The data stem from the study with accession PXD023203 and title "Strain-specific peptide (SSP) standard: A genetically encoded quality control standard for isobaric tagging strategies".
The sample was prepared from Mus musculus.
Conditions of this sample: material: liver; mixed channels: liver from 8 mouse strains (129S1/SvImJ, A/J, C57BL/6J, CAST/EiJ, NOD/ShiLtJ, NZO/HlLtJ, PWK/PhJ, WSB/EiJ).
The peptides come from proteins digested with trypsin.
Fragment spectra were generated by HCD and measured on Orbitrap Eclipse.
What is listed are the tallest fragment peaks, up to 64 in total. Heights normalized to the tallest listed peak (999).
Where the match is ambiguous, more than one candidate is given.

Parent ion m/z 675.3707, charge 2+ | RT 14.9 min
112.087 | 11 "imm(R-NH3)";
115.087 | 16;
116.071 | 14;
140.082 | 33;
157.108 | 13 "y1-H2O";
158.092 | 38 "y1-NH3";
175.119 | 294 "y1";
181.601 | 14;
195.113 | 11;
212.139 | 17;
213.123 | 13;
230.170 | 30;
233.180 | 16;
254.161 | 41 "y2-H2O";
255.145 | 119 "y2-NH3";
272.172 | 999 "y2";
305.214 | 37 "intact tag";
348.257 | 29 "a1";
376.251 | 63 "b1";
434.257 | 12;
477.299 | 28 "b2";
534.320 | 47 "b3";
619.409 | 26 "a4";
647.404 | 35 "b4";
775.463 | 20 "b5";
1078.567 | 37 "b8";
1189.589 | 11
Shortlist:
1. [+304.2071]-ATGLQTSDPR (99%)
Mods: a TMTpro tag on the N-terminus
Elemental formula: C50[13C]7H97N15[15N]2O20
Mass error: -0.2 ppm
Bond coverage: 7 of 9
Taxon: Mus musculus
Neutral mass: 1348.727 Da